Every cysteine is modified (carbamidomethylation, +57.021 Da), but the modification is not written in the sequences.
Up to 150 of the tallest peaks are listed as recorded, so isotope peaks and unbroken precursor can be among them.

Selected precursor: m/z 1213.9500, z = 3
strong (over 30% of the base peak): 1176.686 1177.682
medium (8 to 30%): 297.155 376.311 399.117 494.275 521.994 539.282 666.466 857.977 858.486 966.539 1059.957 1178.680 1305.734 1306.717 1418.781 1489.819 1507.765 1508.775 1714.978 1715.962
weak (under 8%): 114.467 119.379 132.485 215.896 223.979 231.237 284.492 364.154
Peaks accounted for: 494.275 = y4, 966.539 = y8, 1176.686 = y10, 1305.734 = y11, 1418.781 = y12, 1489.819 = y13, 1714.978 = y15, 857.977 = y15++, 297.155 = int(PQA), 539.282 = int(PQALE), 858.486 = y15++ isotope, 1177.682 = y10 isotope, 1178.680 = y10 2nd isotope
First choice: LALYNQHNPGASAAPCCVPQALEPLPIVYYVGR as its M+1 isotope
Certainty: low, 55%

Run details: The material is from Homo sapiens. Fragmentation: HCD.